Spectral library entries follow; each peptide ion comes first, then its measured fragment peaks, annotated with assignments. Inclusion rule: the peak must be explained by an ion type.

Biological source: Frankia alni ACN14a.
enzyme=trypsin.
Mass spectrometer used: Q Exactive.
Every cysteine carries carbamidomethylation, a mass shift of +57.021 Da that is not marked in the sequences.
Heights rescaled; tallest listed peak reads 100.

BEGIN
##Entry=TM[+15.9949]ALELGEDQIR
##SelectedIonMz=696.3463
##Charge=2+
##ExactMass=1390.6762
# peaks
143.12 ... 4% internal-LG-CO
157.13 ... 6% internal-AL-CO
171.11 ... 4% internal-LG
175.12 ... 27% y1
185.09 ... 21% b2-CH4SO
185.13 ... 7% internal-AL
191.08 ... 3% internal-M[+15.9949]A-CO
215.14 ... 3% internal-LE-CO
219.08 ... 8% internal-M[+15.9949]A
231.08 ... 5% b2-H2O
243.13 ... 3% internal-LE
249.09 ... 83% b2
256.13 ... 15% b3-CH4SO
288.20 ... 5% y2
292.13 ... 3% a3
302.12 ... 10% b3-H2O
314.17 ... 5% internal-ALE
320.13 ... 100% b3
332.16 ... 9% internal-M[+15.9949]AL
405.22 ... 14% a4
415.20 ... 5% b4-H2O
416.26 ... 29% y3
433.21 ... 15% b4
461.21 ... 3% internal-M[+15.9949]ALE
531.29 ... 13% y4
534.26 ... 3% a5
544.24 ... 8% b5-H2O
562.26 ... 11% b5
660.33 ... 10% y5
664.35 ... 6% precursor-CH4SO++
700.33 ... 4% y6-NH3
717.35 ... 93% y6
830.44 ... 80% y7
941.47 ... 17% y8-H2O
959.48 ... 89% y8
1072.56 ... 44% y9
1125.60 ... 3% y10-H2O
1143.60 ... 98% y10
END
Confidence in the match: 99%